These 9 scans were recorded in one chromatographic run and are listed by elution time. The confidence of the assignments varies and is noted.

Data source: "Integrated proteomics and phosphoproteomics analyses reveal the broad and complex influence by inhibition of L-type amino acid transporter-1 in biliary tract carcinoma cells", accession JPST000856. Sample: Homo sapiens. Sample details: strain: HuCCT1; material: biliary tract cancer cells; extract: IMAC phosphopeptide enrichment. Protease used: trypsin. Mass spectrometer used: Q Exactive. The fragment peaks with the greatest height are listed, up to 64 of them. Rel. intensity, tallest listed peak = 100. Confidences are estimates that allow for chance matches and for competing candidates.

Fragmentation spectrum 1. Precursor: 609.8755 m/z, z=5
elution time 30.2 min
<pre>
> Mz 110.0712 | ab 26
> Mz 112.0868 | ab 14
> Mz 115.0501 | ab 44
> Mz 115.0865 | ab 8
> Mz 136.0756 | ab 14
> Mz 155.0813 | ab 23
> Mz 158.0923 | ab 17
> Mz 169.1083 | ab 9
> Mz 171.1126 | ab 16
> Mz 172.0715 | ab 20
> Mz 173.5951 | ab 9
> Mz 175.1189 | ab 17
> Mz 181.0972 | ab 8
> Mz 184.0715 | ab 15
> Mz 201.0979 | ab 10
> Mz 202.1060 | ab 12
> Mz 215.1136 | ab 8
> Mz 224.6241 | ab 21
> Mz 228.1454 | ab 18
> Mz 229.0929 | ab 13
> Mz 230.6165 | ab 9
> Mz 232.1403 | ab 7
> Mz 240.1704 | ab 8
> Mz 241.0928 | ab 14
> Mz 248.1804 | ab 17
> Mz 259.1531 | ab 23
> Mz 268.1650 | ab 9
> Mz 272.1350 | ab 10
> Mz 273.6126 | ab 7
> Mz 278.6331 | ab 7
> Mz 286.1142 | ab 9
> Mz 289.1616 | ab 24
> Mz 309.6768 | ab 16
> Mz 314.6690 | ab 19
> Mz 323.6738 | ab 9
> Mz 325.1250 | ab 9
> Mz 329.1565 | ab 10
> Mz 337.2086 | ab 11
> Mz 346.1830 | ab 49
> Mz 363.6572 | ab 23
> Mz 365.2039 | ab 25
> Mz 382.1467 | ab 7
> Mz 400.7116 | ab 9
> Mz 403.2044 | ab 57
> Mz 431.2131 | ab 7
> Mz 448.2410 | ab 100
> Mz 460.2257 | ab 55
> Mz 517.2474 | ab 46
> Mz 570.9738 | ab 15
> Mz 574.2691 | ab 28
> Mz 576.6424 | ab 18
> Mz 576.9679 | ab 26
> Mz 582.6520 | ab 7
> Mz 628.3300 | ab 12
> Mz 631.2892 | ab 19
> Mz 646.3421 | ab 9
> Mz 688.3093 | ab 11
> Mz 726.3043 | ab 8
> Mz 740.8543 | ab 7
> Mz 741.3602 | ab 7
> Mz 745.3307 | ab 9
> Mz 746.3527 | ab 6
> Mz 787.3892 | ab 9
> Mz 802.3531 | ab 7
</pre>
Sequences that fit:
- (tmt)-HT(ph)PTPGIYM(ox)GRPTHSGGGGGGGGGGGGGGGGR - likely
- (tmt)-HTPT(ph)PGIYM(ox)GRPTHSGGGGGGGGGGGGGGGGR - unlikely
Annotated peaks, taking the likeliest candidate: 175.12 y1, 232.14 y2, 289.16 y3, 346.18 y4, 173.60 y4^2, 403.20 y5, 202.11 y5^2, 460.23 y6, 230.62 y6^2, 517.25 y7, 574.27 y8, 631.29 y9, 688.31 y10, 745.33 y11, 802.35 y12, 158.09 y1-NH3, 215.11 y2-NH3, 272.14 y3-NH3, 329.16 y4-NH3, 115.05 GG internal, 155.08 PG internal, 171.11 GI internal, 172.07 GGG internal, 229.09 GGGG internal, 268.17 PGI internal, 110.07 imm H, 112.09 imm R-NH3, 136.08 imm Y

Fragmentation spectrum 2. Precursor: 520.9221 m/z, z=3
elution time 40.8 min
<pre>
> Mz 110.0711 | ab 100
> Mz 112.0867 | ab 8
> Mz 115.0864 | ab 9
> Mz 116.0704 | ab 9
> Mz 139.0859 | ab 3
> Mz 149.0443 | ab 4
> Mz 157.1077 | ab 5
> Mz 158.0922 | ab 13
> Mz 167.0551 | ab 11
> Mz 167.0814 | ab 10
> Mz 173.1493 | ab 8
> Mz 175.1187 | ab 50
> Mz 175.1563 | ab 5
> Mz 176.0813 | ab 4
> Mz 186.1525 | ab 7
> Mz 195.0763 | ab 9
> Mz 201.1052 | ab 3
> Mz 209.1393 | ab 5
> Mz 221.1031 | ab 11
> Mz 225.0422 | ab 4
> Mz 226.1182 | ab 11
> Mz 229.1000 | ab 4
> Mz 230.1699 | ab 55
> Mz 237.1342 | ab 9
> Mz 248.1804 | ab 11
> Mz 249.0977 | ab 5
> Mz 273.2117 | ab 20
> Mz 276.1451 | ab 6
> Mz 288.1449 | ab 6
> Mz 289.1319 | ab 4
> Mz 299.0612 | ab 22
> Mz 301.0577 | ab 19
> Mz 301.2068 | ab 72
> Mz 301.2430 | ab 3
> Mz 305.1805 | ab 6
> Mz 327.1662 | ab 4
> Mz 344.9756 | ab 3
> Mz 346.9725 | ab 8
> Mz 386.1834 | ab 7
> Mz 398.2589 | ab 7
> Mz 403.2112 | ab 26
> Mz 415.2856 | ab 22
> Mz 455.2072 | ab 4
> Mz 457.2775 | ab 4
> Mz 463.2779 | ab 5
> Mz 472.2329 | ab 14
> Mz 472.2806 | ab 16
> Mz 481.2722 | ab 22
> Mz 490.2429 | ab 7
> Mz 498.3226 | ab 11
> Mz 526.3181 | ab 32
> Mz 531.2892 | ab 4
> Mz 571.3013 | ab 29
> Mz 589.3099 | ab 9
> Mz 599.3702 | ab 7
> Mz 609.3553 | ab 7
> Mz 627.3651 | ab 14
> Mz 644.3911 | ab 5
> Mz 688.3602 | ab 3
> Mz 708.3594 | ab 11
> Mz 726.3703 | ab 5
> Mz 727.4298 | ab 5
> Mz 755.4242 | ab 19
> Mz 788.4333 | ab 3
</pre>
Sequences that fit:
- (tmt)-APQTQHVS(ph)PMR - confident
Annotated peaks: 175.12 y1, 403.21 y3, 301.21 b1, 398.26 b2, 526.32 b3, 627.37 b4, 755.42 b5, 157.11 y1-H2O, 158.09 y1-NH3, 289.13 y2-NH3, 386.18 y3-NH3, 472.23 y4-H3PO4, 571.30 y5-H3PO4, 708.36 y6-H3PO4, 609.36 b4-H2O, 273.21 a1, 498.32 a3, 599.37 a4, 727.43 a5, 201.11 PM-CO internal, 209.14 HV-CO internal, 226.12 PQ internal, 229.10 PM internal, 237.13 HV internal, 327.17 PQT internal, 110.07 imm H, 112.09 imm R-NH3, 230.17 intact tag

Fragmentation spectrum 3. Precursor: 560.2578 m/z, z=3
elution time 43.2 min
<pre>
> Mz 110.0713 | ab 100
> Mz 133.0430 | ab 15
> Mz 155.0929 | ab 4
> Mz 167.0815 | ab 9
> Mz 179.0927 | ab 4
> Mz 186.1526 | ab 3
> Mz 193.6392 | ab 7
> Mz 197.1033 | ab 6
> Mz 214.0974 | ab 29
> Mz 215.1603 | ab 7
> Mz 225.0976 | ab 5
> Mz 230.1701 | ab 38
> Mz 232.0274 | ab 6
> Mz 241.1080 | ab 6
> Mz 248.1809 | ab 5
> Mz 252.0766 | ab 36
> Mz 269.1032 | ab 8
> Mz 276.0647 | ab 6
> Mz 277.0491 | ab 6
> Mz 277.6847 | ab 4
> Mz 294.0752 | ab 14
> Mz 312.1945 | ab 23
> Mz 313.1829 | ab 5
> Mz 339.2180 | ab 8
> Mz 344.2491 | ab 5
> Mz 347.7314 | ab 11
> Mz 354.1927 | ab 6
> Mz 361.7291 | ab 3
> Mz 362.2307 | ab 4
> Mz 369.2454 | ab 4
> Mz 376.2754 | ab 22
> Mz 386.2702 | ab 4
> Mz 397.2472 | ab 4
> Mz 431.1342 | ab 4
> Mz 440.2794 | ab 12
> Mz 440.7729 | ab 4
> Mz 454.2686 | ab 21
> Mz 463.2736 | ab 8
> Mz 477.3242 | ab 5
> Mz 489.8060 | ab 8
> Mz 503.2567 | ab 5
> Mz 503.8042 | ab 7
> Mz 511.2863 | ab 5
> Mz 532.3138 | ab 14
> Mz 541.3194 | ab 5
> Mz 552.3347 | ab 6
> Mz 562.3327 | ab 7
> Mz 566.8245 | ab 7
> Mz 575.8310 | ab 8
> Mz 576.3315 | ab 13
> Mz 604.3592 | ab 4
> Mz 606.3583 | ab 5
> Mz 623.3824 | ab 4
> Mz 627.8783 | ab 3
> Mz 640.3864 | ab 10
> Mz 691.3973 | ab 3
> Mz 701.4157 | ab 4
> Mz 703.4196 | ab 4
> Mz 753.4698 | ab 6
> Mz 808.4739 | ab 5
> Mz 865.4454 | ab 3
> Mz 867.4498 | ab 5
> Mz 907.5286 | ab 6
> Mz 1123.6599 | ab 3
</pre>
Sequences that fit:
- (tmt)-RAPS(ph)VANVGSHC(cam)D - confident
Annotated peaks: 294.08 y2, 431.13 y3, 386.27 b1, 193.64 b1^2, 277.68 b3^2, 503.26 b7^2, 276.06 y2-H2O, 440.28 b2-NH3, 623.38 b4-H3PO4, 312.19 b4-H3PO4^2, 361.73 b5-H3PO4^2, 397.25 b6-H3PO4^2, 907.53 b7-H3PO4, 454.27 b7-H3PO4^2, 503.80 b8-H3PO4^2, 532.31 b9-H3PO4^2, 575.83 b10-H3PO4^2, 110.07 imm H, 133.04 imm C(cam), 230.17 intact tag

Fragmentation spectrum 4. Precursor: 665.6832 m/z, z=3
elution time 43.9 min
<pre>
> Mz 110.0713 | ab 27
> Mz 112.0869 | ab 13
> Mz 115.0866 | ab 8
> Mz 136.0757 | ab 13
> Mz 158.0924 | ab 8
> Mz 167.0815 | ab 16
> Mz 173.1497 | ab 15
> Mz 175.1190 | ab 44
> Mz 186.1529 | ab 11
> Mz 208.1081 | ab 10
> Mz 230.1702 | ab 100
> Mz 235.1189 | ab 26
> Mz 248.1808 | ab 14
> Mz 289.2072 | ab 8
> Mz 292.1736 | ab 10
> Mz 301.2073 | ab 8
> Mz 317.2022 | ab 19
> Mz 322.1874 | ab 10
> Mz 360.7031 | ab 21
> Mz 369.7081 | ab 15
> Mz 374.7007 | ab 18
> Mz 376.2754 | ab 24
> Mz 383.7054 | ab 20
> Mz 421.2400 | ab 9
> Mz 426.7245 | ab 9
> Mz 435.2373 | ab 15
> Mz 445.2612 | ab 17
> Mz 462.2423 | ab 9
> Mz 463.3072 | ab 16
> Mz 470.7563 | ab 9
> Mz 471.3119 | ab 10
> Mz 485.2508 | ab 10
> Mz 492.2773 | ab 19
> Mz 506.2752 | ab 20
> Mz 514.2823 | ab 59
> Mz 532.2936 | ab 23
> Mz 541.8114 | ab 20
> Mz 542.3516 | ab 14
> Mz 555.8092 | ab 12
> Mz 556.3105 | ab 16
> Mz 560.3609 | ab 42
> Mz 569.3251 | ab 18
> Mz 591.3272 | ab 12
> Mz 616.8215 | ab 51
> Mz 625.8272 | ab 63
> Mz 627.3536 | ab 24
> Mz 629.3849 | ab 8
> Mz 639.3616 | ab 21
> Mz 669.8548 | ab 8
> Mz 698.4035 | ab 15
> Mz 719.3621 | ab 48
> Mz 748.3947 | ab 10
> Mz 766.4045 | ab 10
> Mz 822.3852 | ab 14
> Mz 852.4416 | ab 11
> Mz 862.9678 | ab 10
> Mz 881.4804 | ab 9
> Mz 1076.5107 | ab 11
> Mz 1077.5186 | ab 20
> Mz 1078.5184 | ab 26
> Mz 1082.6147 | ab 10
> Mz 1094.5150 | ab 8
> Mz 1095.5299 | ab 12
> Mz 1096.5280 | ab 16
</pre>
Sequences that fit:
- (tmt)-AERPGEAAVASS(ph)PSK(tmt) - likely
- (tmt)-AERPGEAAVAS(ph)SPSK(tmt) - unlikely
Annotated peaks, taking the likeliest candidate: 376.28 y1, 463.31 y2, 560.36 y3, 301.21 b1, 435.24 b6^2, 470.76 b7^2, 506.28 b8^2, 555.81 b9^2, 591.33 b10^2, 542.35 y3-H2O, 629.38 y4-H3PO4, 569.33 b3-NH3, 852.44 b6-NH3, 426.72 b6-NH3^2, 462.24 b7-NH3^2, 112.09 imm R-NH3, 230.17 intact tag, 556.31 b9^2 isotope

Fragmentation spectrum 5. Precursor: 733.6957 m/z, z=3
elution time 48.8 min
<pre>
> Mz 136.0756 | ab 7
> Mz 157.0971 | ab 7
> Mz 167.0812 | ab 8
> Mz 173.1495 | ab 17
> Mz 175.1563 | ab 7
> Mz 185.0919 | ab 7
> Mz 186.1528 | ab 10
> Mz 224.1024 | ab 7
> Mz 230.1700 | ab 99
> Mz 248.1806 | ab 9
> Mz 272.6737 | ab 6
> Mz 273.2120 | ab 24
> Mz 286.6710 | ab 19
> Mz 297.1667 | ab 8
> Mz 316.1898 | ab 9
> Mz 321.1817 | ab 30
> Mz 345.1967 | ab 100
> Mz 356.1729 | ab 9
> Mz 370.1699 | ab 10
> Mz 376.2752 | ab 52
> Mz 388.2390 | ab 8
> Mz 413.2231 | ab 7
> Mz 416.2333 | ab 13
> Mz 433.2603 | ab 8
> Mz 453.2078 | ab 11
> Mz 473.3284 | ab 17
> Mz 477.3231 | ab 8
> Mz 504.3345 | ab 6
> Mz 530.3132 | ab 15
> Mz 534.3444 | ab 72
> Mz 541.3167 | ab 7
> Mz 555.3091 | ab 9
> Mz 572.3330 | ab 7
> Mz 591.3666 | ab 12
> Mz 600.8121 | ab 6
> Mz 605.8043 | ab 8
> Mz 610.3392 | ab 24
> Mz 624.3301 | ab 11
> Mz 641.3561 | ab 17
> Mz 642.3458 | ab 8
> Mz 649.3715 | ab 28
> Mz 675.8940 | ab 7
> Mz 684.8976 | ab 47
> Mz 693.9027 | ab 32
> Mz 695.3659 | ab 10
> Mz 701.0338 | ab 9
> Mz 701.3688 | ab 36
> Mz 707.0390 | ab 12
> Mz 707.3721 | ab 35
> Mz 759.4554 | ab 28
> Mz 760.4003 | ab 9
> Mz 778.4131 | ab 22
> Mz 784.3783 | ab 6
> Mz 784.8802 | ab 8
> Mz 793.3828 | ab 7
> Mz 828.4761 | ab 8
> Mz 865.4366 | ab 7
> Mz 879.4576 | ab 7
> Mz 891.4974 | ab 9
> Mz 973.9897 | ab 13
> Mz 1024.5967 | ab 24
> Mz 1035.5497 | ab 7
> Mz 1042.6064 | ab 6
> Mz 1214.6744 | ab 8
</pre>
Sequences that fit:
- (tmt)-DARSPSGPS(ph)GSLEN(deam)GTK(tmt) - likely
Annotated peaks: 376.28 y1, 477.32 y2, 534.34 y3, 649.37 y4, 778.41 y5, 891.50 y6, 1035.55 y8, 345.20 b1, 416.23 b2, 572.33 b3, 286.67 b3^2, 760.40 y5-H2O, 555.31 b3-NH3, 641.36 b4-H2O, 642.35 b4-NH3, 321.18 b4-H2O^2, 413.22 b6-H2O^2, 605.80 b11-H3PO4^2, 784.38 b14-H3PO4^2, 388.24 a2, 701.03 parent-H3PO4^3, 157.10 SP-CO internal, 167.08 SP-H2O internal, 185.09 SP internal, 230.17 intact tag, 784.88 b14-H3PO4^2 isotope

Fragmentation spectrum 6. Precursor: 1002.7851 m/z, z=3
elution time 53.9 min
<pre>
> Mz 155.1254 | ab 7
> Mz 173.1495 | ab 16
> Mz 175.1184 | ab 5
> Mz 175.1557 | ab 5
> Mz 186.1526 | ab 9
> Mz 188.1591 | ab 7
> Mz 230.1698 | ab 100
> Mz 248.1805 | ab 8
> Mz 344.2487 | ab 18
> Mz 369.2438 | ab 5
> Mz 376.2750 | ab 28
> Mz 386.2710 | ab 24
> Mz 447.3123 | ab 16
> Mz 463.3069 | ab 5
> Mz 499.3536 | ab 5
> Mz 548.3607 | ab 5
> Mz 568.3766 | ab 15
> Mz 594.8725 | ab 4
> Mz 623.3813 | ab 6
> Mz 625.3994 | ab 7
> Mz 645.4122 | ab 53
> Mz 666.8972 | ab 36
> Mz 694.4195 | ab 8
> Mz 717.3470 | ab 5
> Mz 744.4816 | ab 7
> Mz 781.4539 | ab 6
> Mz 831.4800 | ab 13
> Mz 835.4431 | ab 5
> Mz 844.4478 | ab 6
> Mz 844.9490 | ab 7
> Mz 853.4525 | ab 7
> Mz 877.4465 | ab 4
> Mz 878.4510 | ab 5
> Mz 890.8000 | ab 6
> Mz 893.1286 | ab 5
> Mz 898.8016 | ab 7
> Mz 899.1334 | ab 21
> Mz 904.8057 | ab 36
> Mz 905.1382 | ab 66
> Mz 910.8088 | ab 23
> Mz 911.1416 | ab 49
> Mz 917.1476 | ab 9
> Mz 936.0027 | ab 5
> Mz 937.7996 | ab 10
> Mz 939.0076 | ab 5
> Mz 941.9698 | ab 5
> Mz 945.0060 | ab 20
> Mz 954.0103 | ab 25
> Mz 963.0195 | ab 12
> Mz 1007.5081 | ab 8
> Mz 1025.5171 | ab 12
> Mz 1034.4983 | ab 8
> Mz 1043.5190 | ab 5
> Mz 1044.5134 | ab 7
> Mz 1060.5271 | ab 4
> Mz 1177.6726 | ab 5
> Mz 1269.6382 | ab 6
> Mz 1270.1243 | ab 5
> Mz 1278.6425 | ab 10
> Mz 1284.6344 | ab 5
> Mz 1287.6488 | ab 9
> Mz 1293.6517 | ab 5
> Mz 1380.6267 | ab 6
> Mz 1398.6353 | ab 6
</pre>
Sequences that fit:
- (tmt)-RLS(ph)GS(ph)S(ph)EDEEDSGK(tmt)GEPTAK(tmt) - likely
- (tmt)-RLS(ph)GSS(ph)EDEEDS(ph)GK(tmt)GEPTAK(tmt) - unlikely
- (tmt)-RLS(ph)GS(ph)SEDEEDS(ph)GK(tmt)GEPTAK(tmt) - unlikely
Annotated peaks, taking the likeliest candidate: 376.28 y1, 447.31 y2, 548.36 y3, 645.41 y4, 831.48 y6, 594.87 y7^2, 623.38 y8^2, 666.90 y9^2, 853.45 y12^2, 386.27 b1, 499.35 b2, 844.45 y12-H2O^2, 568.38 b3-H3PO4, 625.40 b4-H3PO4, 230.17 intact tag, 844.95 y12-H2O^2 isotope

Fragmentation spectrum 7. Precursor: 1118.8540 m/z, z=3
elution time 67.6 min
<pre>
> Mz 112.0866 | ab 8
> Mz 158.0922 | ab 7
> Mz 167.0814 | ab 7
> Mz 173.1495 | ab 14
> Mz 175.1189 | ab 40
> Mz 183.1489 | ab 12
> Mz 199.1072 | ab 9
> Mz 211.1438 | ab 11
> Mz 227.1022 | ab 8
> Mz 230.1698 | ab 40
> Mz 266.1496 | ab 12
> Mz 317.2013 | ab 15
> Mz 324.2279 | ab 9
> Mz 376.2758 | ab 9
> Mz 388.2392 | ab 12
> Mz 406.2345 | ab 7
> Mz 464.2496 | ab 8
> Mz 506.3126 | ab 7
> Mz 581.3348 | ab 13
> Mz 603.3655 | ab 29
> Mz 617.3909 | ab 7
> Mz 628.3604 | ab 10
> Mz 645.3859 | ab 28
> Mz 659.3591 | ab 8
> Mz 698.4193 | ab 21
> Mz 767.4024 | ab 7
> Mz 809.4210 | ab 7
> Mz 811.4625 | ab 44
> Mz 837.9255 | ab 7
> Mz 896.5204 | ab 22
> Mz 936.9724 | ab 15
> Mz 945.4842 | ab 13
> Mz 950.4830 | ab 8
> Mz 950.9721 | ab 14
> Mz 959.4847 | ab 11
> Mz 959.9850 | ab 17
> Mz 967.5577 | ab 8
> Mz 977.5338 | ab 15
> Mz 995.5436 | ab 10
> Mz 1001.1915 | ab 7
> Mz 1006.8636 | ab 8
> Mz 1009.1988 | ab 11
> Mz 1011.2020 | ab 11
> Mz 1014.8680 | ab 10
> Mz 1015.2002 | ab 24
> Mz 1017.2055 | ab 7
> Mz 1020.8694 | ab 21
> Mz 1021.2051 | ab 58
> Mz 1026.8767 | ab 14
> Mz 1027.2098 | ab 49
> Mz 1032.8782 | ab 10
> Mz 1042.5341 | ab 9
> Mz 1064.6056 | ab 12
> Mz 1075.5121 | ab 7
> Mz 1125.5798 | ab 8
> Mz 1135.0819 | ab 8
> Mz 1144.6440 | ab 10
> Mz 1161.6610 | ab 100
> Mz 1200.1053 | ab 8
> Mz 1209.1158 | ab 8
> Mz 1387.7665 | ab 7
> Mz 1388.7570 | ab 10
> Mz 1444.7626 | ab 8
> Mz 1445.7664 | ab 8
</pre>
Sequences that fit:
- (tmt)-SATRPS(ph)PS(ph)PERS(ph)STGPEPPAPTPLLAER - unlikely
- (tmt)-SATRPS(ph)PS(ph)PERSST(ph)GPEPPAPTPLLAER - unlikely
- (tmt)-SATRPS(ph)PS(ph)PERSS(ph)TGPEPPAPTPLLAER - unlikely
- (tmt)-SATRPS(ph)PSPERS(ph)ST(ph)GPEPPAPTPLLAER - unlikely
Annotated peaks, taking the likeliest candidate: 175.12 y1, 698.42 y6, 896.52 y8, 967.56 y9, 1064.61 y10, 1161.66 y11, 581.33 y11^2, 1387.77 y13, 317.20 b1, 388.24 b2, 645.39 b4, 158.09 y1-NH3, 1144.64 y11-NH3, 1042.53 y20-H3PO4^2, 628.36 b4-NH3, 811.46 b6-H3PO4, 406.23 b6-H3PO4^2, 1075.51 b8-H3PO4, 617.39 a4, 266.15 PPA internal, 324.23 PLL internal, 464.25 PPAPT internal, 112.09 imm R-NH3, 230.17 intact tag

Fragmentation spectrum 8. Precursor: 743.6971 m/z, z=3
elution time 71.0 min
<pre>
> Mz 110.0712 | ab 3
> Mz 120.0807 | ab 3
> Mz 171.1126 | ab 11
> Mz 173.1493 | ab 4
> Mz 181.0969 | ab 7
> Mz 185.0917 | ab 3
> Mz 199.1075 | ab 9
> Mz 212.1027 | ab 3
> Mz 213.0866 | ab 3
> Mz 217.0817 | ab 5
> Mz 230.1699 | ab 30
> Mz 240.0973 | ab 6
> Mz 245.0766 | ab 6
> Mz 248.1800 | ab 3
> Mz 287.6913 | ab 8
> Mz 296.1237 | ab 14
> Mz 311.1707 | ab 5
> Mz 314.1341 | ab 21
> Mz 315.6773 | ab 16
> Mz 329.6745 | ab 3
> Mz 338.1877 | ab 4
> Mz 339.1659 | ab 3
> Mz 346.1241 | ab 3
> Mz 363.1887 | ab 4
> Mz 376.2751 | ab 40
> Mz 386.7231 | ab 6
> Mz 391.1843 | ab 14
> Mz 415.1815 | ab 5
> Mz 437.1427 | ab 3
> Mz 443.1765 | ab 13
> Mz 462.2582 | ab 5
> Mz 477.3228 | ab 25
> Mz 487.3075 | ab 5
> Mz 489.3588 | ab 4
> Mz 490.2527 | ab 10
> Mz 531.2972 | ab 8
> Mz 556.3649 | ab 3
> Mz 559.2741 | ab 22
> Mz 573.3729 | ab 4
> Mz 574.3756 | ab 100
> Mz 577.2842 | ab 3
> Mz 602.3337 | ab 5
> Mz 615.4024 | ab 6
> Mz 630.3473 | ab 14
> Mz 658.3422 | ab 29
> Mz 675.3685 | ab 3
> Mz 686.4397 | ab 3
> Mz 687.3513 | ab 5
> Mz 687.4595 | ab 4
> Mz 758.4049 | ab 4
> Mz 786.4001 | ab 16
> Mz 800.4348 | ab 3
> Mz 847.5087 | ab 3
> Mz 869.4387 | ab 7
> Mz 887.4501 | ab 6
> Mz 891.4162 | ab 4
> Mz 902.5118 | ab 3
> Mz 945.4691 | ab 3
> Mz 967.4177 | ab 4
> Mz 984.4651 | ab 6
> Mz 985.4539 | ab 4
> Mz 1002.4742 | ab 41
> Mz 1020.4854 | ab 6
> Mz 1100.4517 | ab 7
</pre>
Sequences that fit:
- (tmt)-C(cam)VSVQ(deam)TDPT(ph)DEIPTK(tmt) - likely
- (tmt)-C(cam)VSVQTDPT(ph)DEIPTK(tmt) picked at isotope +1 - unlikely
Annotated peaks, taking the likeliest candidate: 376.28 y1, 477.32 y2, 574.38 y3, 287.69 y3^2, 687.46 y4, 675.37 b4, 1020.49 b7, 556.36 y3-H2O, 786.40 b5-H2O, 887.45 b6-H2O, 1002.47 b7-H2O, 296.12 TDP-H2O internal, 314.13 TDP internal, 346.12 Q(deam)TD internal, 443.18 Q(deam)TDP internal, 230.17 intact tag

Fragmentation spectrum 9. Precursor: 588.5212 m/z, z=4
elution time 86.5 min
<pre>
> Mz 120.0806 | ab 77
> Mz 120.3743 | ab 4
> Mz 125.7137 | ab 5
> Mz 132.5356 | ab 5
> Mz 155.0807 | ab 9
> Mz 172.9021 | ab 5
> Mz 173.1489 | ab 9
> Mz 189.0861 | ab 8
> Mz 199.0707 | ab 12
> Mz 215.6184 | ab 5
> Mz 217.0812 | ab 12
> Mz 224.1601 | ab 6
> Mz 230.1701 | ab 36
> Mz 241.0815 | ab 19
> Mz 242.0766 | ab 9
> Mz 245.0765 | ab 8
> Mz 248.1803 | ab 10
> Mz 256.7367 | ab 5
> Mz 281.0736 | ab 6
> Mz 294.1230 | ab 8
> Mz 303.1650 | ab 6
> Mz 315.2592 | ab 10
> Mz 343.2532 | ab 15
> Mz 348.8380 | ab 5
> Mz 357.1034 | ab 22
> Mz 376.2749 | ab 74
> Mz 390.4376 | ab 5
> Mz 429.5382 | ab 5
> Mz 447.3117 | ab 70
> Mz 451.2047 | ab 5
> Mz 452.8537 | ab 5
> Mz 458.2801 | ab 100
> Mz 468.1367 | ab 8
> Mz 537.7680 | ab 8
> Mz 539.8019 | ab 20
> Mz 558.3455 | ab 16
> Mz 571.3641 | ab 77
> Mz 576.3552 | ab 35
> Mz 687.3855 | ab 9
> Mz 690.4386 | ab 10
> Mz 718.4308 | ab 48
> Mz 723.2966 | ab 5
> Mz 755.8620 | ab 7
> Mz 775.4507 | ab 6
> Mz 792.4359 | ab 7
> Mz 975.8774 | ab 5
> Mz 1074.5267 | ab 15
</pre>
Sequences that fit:
- (tmt)-IDLFGS(ph)DDEEESEEAK(tmt) - confident
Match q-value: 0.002
Annotated peaks: 376.27 y1, 447.31 y2, 224.16 y2^2, 576.36 y3, 792.44 y5, 343.25 b1, 458.28 b2, 571.36 b3, 718.43 b4, 775.45 b5, 558.35 y3-H2O, 687.39 y4-H2O, 1074.53 b8-H3PO4, 315.26 a1, 690.44 a4, 189.09 ES-CO internal, 199.07 ES-H2O internal, 217.08 ES internal, 245.08 DE internal, 120.08 imm F, 230.17 intact tag